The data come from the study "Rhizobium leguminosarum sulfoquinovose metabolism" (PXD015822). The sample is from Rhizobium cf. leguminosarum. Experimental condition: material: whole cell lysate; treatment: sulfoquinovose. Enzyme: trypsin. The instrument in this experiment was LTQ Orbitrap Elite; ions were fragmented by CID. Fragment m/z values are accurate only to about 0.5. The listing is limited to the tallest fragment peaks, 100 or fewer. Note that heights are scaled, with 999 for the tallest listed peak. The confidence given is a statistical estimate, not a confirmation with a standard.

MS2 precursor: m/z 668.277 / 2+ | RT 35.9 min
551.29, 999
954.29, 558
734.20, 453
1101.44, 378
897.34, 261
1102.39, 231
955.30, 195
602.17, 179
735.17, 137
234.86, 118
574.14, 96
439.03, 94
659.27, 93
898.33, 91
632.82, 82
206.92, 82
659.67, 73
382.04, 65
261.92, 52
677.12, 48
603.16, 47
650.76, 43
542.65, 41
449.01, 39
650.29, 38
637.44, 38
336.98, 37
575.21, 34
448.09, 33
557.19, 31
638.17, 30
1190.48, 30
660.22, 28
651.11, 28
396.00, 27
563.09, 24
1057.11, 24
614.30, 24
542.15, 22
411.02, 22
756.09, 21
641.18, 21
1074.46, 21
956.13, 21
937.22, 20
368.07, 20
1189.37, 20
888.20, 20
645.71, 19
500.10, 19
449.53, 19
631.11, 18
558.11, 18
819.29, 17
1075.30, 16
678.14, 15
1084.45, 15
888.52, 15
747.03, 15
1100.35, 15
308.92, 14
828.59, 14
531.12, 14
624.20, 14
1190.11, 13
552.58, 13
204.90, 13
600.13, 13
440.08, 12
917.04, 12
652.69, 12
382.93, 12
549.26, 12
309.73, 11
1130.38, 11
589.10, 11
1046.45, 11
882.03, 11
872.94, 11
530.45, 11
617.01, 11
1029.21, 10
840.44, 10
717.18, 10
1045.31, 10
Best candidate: AYFGYGNDEGDK 0.80 or AYFGYGNDGEDK 0.05
More than one peptide fits the precursor and some of the fragments.
Neutral mass: 1334.539 Da
Ion assignments under the best match: {"a2": 206.92, "b2": 234.86, "y2": 261.92, "b3": 382.04, "b3 isotope": 382.93, "a4": 411.02, "b4": 439.03, "b4 isotope": 440.08, "y4": 448.09, "y8++": 449.01, "y10++": 551.29, "y5": 563.09, "a5": 574.14, "b5": 602.17, "b5 isotope": 603.16, "y11++": 632.82, "b6-H2O": 641.18, "y6": 677.12, "y6 isotope": 678.14, "y7": 734.20, "y7 isotope": 735.17, "b7-NH3": 756.09, "y8": 897.34, "y8 isotope": 898.33, "y9-NH3": 937.22, "y9": 954.29, "y9 isotope": 955.30, "b10": 1074.46, "b10 isotope": 1075.30, "y10": 1101.44, "y10 isotope": 1102.39}